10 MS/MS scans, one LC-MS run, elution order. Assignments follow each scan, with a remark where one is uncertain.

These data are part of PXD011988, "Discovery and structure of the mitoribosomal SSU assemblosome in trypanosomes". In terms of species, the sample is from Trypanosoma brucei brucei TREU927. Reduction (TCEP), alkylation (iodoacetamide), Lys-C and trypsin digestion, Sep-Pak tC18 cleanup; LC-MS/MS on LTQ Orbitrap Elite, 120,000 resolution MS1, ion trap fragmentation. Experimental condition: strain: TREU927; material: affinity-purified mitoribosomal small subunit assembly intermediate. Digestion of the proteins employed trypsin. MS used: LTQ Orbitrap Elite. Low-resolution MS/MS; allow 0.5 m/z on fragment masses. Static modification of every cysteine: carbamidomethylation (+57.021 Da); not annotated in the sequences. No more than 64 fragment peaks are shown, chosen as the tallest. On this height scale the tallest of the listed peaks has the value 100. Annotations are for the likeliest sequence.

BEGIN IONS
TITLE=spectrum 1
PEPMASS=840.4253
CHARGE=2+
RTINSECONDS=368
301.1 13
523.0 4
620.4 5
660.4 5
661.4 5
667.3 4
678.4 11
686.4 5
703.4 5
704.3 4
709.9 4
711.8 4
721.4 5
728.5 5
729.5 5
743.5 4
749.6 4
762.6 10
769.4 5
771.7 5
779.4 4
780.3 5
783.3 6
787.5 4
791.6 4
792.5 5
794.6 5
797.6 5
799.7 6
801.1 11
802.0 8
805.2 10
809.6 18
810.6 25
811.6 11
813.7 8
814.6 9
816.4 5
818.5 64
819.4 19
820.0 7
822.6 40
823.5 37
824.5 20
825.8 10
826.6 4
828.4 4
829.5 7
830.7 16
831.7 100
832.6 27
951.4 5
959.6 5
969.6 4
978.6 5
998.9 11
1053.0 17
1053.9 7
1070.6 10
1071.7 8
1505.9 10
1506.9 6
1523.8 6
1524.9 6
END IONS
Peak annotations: 620.4: y5, 721.4: y6, 822.6: b8, 959.6: b9, 1505.9: b14, 703.4: y6-H2O, 969.6: y8-NH3, 1070.6: y9-NH3, 805.2: b8-NH3, 831.7: p-H2O^2+, 1071.7: y9-NH3 iso1, 1506.9: b14 iso1
Best hit: FGSSTITQHTTTSRR
Assignment confidence: 0.90

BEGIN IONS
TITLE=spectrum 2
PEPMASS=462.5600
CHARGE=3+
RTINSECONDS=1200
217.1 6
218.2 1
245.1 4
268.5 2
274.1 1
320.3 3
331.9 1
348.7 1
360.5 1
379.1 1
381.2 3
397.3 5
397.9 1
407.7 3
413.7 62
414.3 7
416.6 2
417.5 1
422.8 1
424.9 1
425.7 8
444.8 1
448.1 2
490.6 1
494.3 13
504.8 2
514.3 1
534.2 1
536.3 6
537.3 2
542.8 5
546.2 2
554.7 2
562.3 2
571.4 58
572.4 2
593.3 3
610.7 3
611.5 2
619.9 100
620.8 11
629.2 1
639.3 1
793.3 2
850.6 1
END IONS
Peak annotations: 320.3: y5^2+, 793.3: y7, 397.3: y7^2+, 425.7: y8^2+, 494.3: y9^2+, 542.8: y10^2+, 571.4: y11^2+, 619.9: y12^2+, 245.1: b2, 536.3: b5, 268.5: b5^2+, 593.3: b6, 217.1: a2, 413.7: y12^3+ or b9-H2O^2+, 537.3: b5 iso1
Best hit: FPGPHGPGPYTMK
Assignment confidence: 0.99

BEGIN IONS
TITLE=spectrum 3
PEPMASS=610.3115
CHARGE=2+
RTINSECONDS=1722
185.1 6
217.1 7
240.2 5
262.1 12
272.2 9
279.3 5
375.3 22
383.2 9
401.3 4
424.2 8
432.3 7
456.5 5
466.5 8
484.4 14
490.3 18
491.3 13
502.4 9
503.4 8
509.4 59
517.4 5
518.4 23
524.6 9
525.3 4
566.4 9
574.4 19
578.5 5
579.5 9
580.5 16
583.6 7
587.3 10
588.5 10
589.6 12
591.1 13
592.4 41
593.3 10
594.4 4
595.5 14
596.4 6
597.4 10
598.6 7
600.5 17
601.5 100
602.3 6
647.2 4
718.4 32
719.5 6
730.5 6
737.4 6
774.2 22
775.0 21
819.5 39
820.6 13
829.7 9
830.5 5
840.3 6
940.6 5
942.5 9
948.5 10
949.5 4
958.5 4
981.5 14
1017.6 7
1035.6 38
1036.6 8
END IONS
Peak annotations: 262.1: y2, 375.3: y3, 490.3: y4, 718.4: y6, 819.5: y7, 948.5: y8, 1035.6: y9, 518.4: y9^2+, 185.1: b2, 272.2: b3, 401.3: b4, 502.4: b5, 730.5: b7, 958.5: b9, 509.4: y9-H2O^2+, 383.2: b4-H2O, 597.4: b6-H2O, 940.6: b9-H2O, 587.3: a6 or y5-H2O, 601.5: p-H2O^2+, 719.5: y6 iso1, 820.6: y7 iso1, 949.5: y8 iso1, 1036.6: y9 iso1
Best hit: ALSETIDDISR
Assignment confidence: 0.99

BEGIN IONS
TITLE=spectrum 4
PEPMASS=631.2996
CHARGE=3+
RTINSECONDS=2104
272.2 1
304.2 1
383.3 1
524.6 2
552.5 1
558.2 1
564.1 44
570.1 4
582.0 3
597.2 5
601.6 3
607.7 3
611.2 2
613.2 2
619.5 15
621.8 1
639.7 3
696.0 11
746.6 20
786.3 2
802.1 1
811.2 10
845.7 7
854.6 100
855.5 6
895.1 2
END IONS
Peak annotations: 304.2: y2, 524.6: y8^2+, 582.0: y9^2+, 639.7: y10^2+, 696.0: y11^2+, 746.6: y12^2+, 811.2: y13^2+, 854.6: y14^2+, 570.1: y14^3+, 607.7: y15^3+, 272.2: b3, 564.1: y14-H2O^3+, 597.2: b6-H2O
Best hit: ALSETIDDISREEEER
Assignment confidence: 0.99

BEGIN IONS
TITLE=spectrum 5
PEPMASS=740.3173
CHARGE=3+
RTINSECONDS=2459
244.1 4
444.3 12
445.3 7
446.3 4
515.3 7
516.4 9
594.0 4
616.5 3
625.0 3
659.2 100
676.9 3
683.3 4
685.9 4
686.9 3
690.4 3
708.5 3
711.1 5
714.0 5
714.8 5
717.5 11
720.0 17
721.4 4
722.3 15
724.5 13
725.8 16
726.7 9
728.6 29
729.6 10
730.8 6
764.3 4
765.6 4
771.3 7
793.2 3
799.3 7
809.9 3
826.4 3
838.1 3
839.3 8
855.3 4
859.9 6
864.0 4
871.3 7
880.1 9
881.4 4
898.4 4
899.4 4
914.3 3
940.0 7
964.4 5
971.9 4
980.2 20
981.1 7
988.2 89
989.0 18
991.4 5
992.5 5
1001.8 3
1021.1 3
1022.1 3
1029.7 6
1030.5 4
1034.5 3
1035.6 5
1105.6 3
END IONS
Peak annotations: 799.3: y6, 914.3: y7, 724.5: y12^2+, 880.1: y16^2+, 771.3: b8
Best hit: TMVEPGGVDAFSNDCTYAER
Assignment confidence: 0.60

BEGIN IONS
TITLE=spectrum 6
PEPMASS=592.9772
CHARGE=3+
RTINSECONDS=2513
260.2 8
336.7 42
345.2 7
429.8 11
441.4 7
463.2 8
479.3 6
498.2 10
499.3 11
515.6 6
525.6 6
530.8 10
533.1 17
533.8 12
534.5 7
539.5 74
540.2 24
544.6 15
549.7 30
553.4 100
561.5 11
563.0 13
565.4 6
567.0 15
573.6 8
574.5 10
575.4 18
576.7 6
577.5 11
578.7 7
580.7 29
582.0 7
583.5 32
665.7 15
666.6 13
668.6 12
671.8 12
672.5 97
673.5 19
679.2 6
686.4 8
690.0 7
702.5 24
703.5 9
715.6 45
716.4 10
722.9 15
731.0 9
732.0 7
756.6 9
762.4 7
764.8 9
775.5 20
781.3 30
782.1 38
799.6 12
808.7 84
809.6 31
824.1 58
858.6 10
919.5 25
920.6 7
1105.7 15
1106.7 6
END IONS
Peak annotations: 260.2: y2, 575.4: y5, 672.5: y6, 336.7: y6^2+, 858.6: y7, 429.8: y7^2+, 441.4: b4, 498.2: b5, 756.6: b7, 919.5: b8, 1105.7: b9, 553.4: b9^2+, 567.0: y9-H2O^2+, 673.5: y6 iso1, 920.6: b8 iso1, 1106.7: b9 iso1
Best hit: KAQLGEEYWPSVELK
Assignment confidence: 0.99

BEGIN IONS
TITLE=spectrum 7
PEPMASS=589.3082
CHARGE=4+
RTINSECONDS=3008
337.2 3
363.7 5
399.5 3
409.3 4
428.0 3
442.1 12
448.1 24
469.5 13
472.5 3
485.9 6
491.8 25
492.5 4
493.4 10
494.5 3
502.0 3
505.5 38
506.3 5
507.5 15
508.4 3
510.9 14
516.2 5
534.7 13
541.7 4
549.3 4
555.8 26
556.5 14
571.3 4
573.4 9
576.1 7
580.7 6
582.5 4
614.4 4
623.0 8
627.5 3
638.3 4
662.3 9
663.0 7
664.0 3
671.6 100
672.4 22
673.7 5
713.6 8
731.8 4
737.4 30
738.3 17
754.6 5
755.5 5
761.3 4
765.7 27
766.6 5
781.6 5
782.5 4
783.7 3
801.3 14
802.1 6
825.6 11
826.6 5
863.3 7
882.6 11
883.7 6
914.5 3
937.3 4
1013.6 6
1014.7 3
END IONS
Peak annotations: 505.5: y8^2+, 555.8: y9^2+, 671.6: y11^2+, 448.1: y11^3+, 491.8: y12^3+, 765.7: y13^2+, 510.9: y13^3+, 801.3: y14^2+, 534.7: y14^3+, 754.6: b7, 825.6: b8, 882.6: b9, 1013.6: b10, 507.5: b10^2+, 662.3: y11-H2O^2+, 442.1: b9^2+ or y11-H2O^3+, 826.6: b8 iso1, 883.7: b9 iso1, 1014.7: b10 iso1
Best hit: LGLHSFVAGMCATPLEELPRR
Assignment confidence: 0.90

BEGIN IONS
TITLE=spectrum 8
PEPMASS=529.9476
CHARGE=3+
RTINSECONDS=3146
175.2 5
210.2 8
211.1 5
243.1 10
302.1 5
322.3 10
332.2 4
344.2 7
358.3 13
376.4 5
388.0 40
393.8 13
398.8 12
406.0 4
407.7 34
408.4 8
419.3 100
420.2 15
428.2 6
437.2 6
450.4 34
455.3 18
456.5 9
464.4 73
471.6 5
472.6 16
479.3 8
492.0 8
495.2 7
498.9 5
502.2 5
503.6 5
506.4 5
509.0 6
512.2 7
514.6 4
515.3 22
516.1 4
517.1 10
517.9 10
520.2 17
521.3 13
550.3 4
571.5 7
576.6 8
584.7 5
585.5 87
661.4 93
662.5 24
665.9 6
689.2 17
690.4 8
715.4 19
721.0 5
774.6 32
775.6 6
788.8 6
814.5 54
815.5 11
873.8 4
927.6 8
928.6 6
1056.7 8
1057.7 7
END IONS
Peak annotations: 175.2: y1, 322.3: y2, 419.3: y3, 210.2: y3^2+, 661.4: y5, 774.6: y6, 388.0: y6^2+, 715.4: b5, 358.3: b5^2+, 814.5: b6, 407.7: b6^2+, 927.6: b7, 464.4: b7^2+, 1056.7: b8, 585.5: b9^2+, 515.3: y4-NH3, 398.8: b6-H2O^2+, 455.3: b7-H2O^2+, 576.6: b9-H2O^2+, 420.2: y3 iso1, 662.5: y5 iso1, 775.6: y6 iso1, 815.5: b6 iso1, 928.6: b7 iso1, 1057.7: b8 iso1
Best hit: QRDWEVIEIPFR
Assignment confidence: 0.99

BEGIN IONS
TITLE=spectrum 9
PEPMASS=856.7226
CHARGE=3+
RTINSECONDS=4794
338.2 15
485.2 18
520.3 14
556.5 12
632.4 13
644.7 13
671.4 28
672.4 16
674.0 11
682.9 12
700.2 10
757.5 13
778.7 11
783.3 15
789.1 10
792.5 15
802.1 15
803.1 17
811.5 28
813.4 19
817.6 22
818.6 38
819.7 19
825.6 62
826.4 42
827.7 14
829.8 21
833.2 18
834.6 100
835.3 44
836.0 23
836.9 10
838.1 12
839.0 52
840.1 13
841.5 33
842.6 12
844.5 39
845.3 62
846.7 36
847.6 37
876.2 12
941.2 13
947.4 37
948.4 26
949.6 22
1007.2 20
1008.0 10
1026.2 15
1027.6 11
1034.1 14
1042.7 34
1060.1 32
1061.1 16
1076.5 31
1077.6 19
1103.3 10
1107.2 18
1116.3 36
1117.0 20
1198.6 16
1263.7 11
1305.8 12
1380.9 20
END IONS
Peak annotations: 338.2: y2, 485.2: y3, 556.5: y4, 671.4: y5, 818.6: y6, 947.4: y7, 1076.5: y8, 1305.8: y10, 792.5: y12^2+, 757.5: b6, 1263.7: b10, 632.4: b10^2+, 682.9: b11^2+, 811.5: b13^2+, 876.2: b14^2+, 1007.2: b16^2+, 1042.7: b17^2+, 1116.3: b18^2+, 674.0: b11-H2O^2+, 1107.2: b18-H2O^2+, 672.4: y5 iso1, 819.7: y6 iso1, 948.4: y7 iso1, 1077.6: y8 iso1
Best hit: RVGEEWLDFMTQEEFDAFYR
Assignment confidence: 0.99

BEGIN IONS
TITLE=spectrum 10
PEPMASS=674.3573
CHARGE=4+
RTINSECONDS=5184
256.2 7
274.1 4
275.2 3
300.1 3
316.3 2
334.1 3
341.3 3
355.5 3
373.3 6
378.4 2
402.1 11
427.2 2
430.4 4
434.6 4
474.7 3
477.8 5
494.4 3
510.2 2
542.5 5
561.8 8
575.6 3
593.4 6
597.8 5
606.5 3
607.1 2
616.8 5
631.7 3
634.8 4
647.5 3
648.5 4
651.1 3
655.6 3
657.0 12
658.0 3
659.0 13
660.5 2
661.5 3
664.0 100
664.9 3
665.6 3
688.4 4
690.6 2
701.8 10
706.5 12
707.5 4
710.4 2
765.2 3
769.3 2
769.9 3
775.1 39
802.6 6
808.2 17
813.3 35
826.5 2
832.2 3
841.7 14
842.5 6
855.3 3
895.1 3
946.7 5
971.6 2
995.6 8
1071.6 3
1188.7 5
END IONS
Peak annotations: 802.6: y6, 402.1: y6^2+, 813.3: y14^2+, 841.7: y15^2+, 946.7: y17^2+, 664.0: y18^3+, 701.8: y19^3+, 775.1: y21^3+, 808.2: y22^3+, 373.3: b4, 430.4: b5, 593.4: b6, 706.5: b7, 707.5: b7 iso1
Best hit: DSAVGYLPPLGPADPLDTIPFFVHR
Assignment confidence: 0.90